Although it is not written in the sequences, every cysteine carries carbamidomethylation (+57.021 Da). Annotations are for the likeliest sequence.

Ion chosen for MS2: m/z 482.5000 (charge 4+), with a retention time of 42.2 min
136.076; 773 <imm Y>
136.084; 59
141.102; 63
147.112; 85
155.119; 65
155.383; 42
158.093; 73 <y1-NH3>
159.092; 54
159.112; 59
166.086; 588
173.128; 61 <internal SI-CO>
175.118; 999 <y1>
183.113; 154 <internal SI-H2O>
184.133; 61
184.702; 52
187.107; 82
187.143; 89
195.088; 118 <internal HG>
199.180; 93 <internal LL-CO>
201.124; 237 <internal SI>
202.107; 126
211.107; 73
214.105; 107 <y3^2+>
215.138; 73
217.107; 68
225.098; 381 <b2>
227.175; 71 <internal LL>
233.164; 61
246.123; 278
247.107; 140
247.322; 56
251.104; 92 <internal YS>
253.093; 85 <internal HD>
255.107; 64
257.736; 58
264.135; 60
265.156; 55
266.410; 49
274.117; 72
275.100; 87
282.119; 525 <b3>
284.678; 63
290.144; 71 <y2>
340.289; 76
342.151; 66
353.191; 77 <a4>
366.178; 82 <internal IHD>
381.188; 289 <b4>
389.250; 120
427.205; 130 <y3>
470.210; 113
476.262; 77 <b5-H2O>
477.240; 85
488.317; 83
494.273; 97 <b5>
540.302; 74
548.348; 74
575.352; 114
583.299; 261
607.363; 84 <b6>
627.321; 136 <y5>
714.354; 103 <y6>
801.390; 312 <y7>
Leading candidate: SHGVLLEVQYSSSIHDR [90%]
Error: +5.9 ppm
Matched intensity: 58%
Bond coverage: 11 of 16
Protein match: MIT domain-containing protein 1 (MITD1, Q8WV92)
Precursor neutral mass: 1925.971 Da

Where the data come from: The sample material stems from Homo sapiens. Sample conditions: material: urinary exosomes. The proteins had been digested by trypsin. Fragmentation technique: HCD.